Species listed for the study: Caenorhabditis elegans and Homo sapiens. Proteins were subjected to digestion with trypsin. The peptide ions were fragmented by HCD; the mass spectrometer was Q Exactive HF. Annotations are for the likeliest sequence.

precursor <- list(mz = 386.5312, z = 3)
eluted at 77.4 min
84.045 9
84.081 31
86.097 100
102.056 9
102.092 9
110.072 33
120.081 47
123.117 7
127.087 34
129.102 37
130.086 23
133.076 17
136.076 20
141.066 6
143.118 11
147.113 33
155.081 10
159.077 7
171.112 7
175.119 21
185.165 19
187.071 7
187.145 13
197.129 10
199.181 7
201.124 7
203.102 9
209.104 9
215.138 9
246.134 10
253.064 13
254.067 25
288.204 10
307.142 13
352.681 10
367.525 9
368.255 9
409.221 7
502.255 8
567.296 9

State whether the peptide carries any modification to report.
Yes. On the peptide: carbamidomethylation on C9.

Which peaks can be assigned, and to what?
84.045 immonium E-H2O
84.081 immonium K-NH3
86.097 immonium L/I
102.056 immonium E
110.072 immonium H
120.081 immonium F
127.087 a2
129.102 y1-H2O
130.086 y1-NH3
147.113 y1
155.081 b2
159.077 internal GE-CO
187.071 internal GE
307.142 y2
352.681 y5++
367.525 y9+++
409.221 y6++
502.255 y8++
567.296 y4

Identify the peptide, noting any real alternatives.
- GPGELHFLC[Carbamidomethyl]K (99%)